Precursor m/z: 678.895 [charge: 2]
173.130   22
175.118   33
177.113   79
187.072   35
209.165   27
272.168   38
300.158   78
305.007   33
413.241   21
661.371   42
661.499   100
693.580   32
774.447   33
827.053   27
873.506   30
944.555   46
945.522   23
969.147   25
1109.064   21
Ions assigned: 175.118 y1 +R, 661.371 y6, 774.447 y7 +L, 873.506 y8 +V, 944.555 y9 +A, 187.072 b2 +DA, 300.158 b3 +L, 413.241 b4 +L
Sequence: DALLAVLSGLTQR (firm)
Molecular formula: C59H105N17O19
Explained intensity: 43%
Bonds covered: 7 of 12
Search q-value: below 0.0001
Organism: Mycobacterium tuberculosis
Measured neutral mass: 1355.775 Da

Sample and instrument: This one is from Mycobacterium tuberculosis. Sample details: material: cells; medium: Middlebrook 7H9 with OADC; extract: whole-cell lysate, in-gel trypsin digest. The proteins had been digested by trypsin. The instrument used was Q Exactive.